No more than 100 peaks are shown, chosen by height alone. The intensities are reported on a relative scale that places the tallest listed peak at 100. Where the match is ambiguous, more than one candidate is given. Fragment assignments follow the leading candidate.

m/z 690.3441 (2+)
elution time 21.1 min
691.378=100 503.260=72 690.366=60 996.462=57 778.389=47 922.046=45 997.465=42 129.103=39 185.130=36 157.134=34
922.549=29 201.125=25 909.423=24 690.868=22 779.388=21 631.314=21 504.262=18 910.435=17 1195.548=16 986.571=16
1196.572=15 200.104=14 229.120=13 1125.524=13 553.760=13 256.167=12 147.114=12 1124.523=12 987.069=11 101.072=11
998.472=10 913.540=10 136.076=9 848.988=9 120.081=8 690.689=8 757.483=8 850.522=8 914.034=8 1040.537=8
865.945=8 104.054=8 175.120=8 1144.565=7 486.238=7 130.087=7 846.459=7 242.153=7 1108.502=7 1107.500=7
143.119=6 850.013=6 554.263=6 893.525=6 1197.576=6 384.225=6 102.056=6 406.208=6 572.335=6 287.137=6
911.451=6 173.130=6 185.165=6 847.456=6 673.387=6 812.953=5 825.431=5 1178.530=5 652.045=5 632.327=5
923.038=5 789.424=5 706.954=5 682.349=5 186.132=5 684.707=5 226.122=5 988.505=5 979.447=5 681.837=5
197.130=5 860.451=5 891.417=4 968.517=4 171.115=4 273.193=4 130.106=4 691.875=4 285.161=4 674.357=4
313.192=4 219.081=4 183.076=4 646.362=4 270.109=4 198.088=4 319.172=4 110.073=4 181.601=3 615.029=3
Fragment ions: {"175.120": "y1 +R", "319.172": "y3 +GS", "406.208": "y4 +S", "503.260": "y5 +P", "631.314": "y6 +Q", "778.389": "y7 +F", "909.423": "y8 +M", "996.462": "y9 +S", "1124.523": "y10 +Q", "1195.548": "y11 +A", "185.130": "b2 +AL", "256.167": "b3 +A", "384.225": "b4 +Q", "486.238": "y5-17", "891.417": "y8-18", "979.447": "y9-17", "1107.500": "y10-17", "553.760": "y10-18^2", "1178.530": "y11-17", "157.134": "a2", "681.837": "parent-17^2", "200.104": "int. AQ", "219.081": "int. SM", "226.122": "int. QP", "287.137": "int. AQS", "101.072": "Q immonium", "104.054": "M immonium", "120.081": "F immonium", "186.132": "b2 13C", "504.262": "y5 13C", "554.263": "y10-18^2 13C", "779.388": "y7 13C", "910.435": "y8 13C", "997.465": "y9 13C", "998.472": "y9 13C2", "1108.502": "y10-17 13C", "1125.524": "y10 13C"}
Best hit: ALAQSMFQPSGSR - confident, 99%
Modifications: none; Monoisotopic mass: 1378.6663 Da; Precursor mass error: +5.3 ppm; Share of listed intensity explained: 47%; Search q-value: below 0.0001; Taxon: Acididesulfobacillus acetoxydans; Neutral mass: 1378.674 Da; Stretches of unproven order: A1-L2, G11-S12

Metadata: Taxonomy: Acididesulfobacillus acetoxydans. The sample: strain: DSM 29876; material: cells; medium: anoxic basal medium with glycerol and yeast extract; time: mid-exponential phase; treatment: sulfate as electron acceptor (20 mM sulfate). Digestion was done with trypsin. Mass spectrometer: Orbitrap Exploris 480. Fragmentation method: HCD.